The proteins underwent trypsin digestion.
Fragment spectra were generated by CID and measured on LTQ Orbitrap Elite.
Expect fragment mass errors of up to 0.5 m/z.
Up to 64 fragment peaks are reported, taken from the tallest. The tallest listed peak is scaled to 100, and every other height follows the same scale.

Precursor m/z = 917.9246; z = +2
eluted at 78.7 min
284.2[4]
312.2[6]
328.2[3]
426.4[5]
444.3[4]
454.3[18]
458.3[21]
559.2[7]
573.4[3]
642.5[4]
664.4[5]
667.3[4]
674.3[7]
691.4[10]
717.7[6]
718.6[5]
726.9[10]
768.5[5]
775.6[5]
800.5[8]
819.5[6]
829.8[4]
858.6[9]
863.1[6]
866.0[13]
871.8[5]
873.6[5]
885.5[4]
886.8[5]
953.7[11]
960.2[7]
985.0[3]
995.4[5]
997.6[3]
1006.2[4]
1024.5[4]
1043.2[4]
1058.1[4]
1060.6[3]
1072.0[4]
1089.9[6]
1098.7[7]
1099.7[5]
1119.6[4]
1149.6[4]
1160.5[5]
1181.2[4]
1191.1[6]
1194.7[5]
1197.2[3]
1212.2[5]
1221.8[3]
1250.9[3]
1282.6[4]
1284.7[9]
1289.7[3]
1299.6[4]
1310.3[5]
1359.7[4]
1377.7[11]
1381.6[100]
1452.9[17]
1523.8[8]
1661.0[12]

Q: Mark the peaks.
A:
y11	1381.6
y4	458.3
b5	454.3
y12	1452.9
b15	1661.0
b12	1377.7
y12^2	726.9
y11^2	691.4
y10	1284.7
y13	1523.8
y6	674.3
y9	1098.7
b3	312.2
y7	775.6
a5	426.4
y9 iso1	1099.7
b12-H2O	1359.7
a3	284.2
b9	1060.6
y5	573.4

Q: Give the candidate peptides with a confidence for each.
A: DPVAAPWC[+57.0215]YTTDPSVR
How sure: 99%

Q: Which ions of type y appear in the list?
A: y4, y5, y6, y7, y9, y10, y11, y12 and y13.

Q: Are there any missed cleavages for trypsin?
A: None present.

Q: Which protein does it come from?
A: Apolipoprotein(a) (LPA, P08519), residues 993 to 1008.